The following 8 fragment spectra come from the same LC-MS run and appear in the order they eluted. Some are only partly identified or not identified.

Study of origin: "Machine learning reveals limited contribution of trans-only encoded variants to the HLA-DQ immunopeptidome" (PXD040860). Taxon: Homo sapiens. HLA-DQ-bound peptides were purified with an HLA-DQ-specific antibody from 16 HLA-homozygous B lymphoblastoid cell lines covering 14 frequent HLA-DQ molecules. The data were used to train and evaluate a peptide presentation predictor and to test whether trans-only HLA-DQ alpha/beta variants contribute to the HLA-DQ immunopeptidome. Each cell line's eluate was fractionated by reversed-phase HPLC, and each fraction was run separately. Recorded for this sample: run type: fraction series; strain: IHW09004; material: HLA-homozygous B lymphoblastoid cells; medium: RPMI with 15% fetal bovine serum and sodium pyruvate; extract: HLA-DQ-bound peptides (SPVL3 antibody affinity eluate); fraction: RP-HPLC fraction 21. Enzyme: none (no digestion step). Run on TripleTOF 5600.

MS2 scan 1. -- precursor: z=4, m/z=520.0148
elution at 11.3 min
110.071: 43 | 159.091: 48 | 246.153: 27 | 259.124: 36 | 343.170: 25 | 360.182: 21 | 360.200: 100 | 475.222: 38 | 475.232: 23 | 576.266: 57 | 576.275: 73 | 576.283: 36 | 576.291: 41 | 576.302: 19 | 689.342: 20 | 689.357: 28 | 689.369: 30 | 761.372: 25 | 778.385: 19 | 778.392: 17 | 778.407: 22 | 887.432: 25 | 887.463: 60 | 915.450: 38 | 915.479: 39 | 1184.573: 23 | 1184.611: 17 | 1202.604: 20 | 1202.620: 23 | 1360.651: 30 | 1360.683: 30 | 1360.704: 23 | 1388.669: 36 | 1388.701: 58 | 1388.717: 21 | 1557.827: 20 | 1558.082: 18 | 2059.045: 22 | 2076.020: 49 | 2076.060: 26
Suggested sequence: RRSTYNHLSSWLTDARN - 90%
Formula: C88H137N31O28; Share of listed intensity explained: 46%; Source protein: Ras-related protein Rab-14 (RAB14, P61106); Protein positions: 95-111
Fragment ions:
- 110.07: imm. H
- 159.09: imm. W
- 343.17: y3-NH3
- 360.20: y3
- 475.22: y4
- 576.28: y5
- 689.36: y6
- 761.37: b6-NH3
- 778.39: b6
- 887.46: a7
- 915.45: b7
- 1184.57: b10-H2O
- 1202.60: b10
- 1360.68: a11
- 1388.67: b11

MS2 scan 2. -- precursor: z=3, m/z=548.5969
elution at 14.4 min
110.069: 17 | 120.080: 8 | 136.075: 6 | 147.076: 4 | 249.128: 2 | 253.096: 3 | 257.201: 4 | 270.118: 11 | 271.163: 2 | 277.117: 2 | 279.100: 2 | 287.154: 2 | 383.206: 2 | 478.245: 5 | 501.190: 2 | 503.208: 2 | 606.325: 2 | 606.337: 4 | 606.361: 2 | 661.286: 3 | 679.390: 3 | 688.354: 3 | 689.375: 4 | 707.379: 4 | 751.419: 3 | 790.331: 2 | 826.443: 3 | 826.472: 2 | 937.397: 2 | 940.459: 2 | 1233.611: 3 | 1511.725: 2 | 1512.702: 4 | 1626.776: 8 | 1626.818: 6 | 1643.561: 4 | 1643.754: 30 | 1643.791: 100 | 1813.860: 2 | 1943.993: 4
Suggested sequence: SSFRKTFEDYLHN - 99%
Formula: C74H106N20O23; Share of listed intensity explained: 29%; Source protein: Insulin receptor (INSR, P06213); Protein positions: 726-738
Fragment ions:
- 110.07: imm. H
- 120.08: imm. F
- 136.08: imm. Y
- 147.08: a2
- 253.10: y2-NH3
- 270.12: y2
- 383.21: y3
- 478.25: b4
- 606.34: b5
- 661.29: y5
- 689.38: b6-H2O
- 707.38: b6
- 790.33: y6
- 937.40: y7
- 1511.73: b12

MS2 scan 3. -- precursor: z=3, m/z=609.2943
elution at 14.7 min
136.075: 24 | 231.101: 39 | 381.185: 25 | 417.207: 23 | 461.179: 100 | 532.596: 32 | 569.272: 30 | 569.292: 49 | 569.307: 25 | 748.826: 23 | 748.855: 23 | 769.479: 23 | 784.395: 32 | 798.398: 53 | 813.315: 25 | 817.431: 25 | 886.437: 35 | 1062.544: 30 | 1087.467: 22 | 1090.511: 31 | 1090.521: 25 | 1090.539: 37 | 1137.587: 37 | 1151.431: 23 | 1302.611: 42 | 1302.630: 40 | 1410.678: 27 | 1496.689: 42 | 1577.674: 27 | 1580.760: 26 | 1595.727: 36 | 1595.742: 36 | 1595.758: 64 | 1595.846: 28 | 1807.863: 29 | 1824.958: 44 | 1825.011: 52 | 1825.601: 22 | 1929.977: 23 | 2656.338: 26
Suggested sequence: RQFHFTSWPDHGVPD - 90%
Formula: C84H112N24O23; Share of listed intensity explained: 23%; Source protein: Receptor-type tyrosine-protein phosphatase eta (PTPRJ, Q12913); Protein positions: 1196-1210
Fragment ions:
- 231.10: y2
- 569.29: b4
- 748.86: b12++
- 886.44: b7-H2O
- 1090.52: b8
- 1302.61: b10
- 1496.69: b12
- 1595.76: b13

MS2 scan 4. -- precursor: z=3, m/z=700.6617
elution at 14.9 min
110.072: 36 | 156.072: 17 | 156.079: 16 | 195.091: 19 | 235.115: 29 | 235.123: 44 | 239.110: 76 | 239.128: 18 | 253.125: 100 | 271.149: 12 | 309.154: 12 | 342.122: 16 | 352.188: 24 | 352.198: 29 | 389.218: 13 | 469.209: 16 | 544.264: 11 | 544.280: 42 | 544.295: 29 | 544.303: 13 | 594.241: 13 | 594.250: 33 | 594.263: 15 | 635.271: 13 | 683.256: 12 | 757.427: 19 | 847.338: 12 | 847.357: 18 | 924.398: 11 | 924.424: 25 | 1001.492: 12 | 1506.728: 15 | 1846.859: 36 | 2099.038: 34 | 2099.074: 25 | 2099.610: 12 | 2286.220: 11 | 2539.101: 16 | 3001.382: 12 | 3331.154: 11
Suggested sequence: THIQFTSWPDHGVPEDPH - 90%
Formula: C95H130N26O29; Share of listed intensity explained: 38%; Source protein: Receptor-type tyrosine-protein phosphatase C (PTPRC, P08575); Protein positions: 812-829
Fragment ions:
- 110.07: imm. H
- 156.08: y1
- 239.11: b2
- 253.13: y2
- 352.20: b3
- 389.22: internal-IQF
- 594.25: y5
- 924.42: b16++
- 1001.49: b8
- 1506.73: b13

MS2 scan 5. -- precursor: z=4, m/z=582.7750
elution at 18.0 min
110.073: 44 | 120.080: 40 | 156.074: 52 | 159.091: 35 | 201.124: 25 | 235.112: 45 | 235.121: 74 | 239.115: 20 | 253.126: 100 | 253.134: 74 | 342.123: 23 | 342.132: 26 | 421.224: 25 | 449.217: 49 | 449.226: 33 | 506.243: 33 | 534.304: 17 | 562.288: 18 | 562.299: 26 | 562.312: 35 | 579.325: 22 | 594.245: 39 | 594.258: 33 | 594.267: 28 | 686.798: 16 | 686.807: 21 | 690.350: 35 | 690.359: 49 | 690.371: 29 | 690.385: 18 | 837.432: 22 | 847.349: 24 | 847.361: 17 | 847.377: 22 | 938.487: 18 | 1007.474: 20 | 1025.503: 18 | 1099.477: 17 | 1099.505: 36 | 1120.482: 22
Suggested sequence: EVTHIQFTSWPDHGVPEDPH - 90%
Formula: C105H146N28O33; Share of listed intensity explained: 43%; Source protein: Receptor-type tyrosine-protein phosphatase C (PTPRC, P08575); Protein positions: 810-829
Fragment ions:
- 110.07: imm. H
- 120.08: imm. F
- 156.07: y1
- 159.09: imm. W
- 201.12: a2
- 239.12: internal-TH
- 253.13: y2
- 449.22: b4-H2O
- 562.30: b5-H2O
- 594.26: y5
- 686.80: y12++
- 690.36: b6-H2O
- 837.43: b7-H2O
- 938.49: b8-H2O
- 1025.50: b9-H2O
- 1099.48: y10

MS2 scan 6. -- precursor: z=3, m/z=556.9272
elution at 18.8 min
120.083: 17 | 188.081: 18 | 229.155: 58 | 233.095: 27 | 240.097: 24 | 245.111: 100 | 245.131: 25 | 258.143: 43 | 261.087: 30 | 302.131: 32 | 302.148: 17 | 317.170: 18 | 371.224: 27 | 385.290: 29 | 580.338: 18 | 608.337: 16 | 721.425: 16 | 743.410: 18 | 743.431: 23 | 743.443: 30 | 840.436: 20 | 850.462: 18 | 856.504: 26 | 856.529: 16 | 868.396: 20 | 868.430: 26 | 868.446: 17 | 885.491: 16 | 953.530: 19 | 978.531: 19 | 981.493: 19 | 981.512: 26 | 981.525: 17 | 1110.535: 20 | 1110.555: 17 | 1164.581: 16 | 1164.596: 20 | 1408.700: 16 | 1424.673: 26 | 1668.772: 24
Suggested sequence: MEPRAPWIEQEGPE - 90%
Formula: C73H109N19O24S; Share of listed intensity explained: 32%; Source protein: HLA class I histocompatibility antigen, A alpha chain (HLA-A, P04439); Protein positions: 69-82
Fragment ions:
- 233.10: a2
- 245.11: y2
- 261.09: b2
- 302.13: y3
- 868.43: b7
- 981.49: b8
- 1110.54: b9
- 1408.70: y12
- 1424.67: b12
- 1668.77: parent

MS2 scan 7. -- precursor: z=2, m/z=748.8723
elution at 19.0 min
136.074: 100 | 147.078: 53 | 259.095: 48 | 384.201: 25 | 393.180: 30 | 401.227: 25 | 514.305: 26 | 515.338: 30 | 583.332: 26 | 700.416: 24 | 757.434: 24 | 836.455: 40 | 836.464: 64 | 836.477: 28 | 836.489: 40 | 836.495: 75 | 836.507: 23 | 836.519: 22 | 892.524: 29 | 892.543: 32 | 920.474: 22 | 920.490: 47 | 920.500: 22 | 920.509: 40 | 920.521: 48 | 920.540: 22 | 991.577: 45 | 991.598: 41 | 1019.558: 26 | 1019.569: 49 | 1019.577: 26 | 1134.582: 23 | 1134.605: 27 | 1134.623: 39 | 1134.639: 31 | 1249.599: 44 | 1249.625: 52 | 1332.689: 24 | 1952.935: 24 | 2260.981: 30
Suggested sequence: PRFISVGYVDDTQ - 99%
Formula: C67H101N17O22; Share of listed intensity explained: 34%
Fragment ions:
- 136.07: imm. Y
- 147.08: y1
- 384.20: b3-NH3
- 401.23: b3
- 514.31: b4
- 583.33: b5-H2O
- 700.42: b6
- 757.43: b7
- 920.50: b8
- 991.58: a9
- 1019.57: b9
- 1134.61: b10
- 1249.63: b11

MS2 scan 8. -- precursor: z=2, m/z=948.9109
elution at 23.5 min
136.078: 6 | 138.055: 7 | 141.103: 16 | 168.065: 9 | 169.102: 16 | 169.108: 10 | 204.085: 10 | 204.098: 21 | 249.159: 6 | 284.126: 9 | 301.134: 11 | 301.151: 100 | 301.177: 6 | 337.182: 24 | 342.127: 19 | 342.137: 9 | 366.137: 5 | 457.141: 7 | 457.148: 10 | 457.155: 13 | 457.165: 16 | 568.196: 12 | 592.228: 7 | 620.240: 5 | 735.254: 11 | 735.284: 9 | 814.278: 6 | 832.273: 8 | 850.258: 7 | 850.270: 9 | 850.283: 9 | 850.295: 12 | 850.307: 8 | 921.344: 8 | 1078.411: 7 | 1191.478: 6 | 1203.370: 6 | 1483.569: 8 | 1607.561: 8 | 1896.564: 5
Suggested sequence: YIEPEDDYDDVEIPAN - 60%
Fragment ions:
- 136.08: imm. Y
- 204.10: y2
- 249.16: a2
- 284.13: y3-NH3
- 301.15: y3
- 342.13: internal-PED
- 457.16: internal-PEDD
- 1483.57: b12